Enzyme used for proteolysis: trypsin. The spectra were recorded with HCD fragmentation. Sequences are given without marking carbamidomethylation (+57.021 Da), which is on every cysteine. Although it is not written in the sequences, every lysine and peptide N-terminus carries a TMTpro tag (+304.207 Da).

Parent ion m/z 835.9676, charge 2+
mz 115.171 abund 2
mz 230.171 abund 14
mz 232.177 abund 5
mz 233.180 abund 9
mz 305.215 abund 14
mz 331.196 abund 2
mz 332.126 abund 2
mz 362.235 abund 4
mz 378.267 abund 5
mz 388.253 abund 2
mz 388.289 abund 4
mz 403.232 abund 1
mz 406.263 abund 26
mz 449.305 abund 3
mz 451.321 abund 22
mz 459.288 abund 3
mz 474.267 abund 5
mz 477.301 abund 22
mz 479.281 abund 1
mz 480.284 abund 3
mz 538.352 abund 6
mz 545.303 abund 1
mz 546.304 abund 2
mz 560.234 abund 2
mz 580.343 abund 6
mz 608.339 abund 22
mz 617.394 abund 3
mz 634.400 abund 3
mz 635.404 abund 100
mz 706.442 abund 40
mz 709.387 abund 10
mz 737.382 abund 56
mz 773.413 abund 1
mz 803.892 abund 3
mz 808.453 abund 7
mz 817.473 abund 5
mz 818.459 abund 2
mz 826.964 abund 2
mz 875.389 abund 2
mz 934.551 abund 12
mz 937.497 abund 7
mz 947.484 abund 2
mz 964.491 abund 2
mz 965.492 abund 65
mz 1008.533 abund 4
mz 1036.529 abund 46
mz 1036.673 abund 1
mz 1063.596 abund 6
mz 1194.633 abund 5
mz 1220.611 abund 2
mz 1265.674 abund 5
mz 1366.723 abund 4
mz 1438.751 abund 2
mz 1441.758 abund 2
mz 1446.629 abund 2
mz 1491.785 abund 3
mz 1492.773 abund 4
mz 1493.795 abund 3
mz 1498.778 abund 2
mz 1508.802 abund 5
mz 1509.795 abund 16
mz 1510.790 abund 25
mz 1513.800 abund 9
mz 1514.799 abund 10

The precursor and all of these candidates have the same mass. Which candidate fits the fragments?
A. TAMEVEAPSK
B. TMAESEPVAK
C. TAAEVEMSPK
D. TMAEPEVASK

Option: A; peptide: TAMEVEAPSK.

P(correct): 99%
Fragment assignments:
  451.321 y1
  538.352 y2
  635.404 y3
  706.442 y4
  934.551 y6
  1063.596 y7
  1194.633 y8
  1265.674 y9
  406.263 b1
  477.301 b2
  608.339 b3
  737.382 b4
  965.492 b6
  1036.529 b7
  1220.611 b9
  617.394 y3-H2O
  817.473 y5-H2O
  818.459 y5-NH3
  459.288 b2-H2O
  947.484 b6-H2O
  378.267 a1
  449.305 a2
  580.343 a3
  709.387 a4
  937.497 a6
  1008.533 a7
  826.964 parent-H2O^2
  332.126 int. AME
  305.215 whole tag